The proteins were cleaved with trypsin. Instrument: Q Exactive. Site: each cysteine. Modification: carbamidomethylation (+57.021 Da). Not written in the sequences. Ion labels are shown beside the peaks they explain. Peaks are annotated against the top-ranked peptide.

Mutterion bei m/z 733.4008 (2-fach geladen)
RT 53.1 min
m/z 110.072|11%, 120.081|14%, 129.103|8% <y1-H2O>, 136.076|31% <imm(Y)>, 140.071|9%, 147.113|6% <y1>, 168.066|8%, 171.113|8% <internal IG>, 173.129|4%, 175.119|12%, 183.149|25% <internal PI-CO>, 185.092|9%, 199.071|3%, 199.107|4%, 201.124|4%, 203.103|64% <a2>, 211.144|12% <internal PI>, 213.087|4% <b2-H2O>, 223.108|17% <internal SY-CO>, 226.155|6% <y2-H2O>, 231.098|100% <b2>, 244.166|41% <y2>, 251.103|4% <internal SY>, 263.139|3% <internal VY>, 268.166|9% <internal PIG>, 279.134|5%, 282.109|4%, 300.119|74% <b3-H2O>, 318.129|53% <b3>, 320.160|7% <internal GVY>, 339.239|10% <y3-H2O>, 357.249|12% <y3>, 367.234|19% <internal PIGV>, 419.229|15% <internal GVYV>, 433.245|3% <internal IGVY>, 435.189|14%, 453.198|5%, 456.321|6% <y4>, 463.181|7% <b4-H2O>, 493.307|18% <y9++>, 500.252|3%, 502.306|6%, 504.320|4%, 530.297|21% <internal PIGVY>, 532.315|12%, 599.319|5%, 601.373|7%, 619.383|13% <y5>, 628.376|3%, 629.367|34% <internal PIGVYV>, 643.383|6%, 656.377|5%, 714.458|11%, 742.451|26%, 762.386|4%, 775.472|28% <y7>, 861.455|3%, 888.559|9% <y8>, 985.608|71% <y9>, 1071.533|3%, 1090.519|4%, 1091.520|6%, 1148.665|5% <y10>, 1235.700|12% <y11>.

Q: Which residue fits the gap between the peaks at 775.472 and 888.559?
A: The difference is 113.087, which corresponds to leucine or isoleucine (L/I), residue mass 113.084.

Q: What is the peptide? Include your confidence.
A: TESYPIGVYVLPK
Probability correct: 99%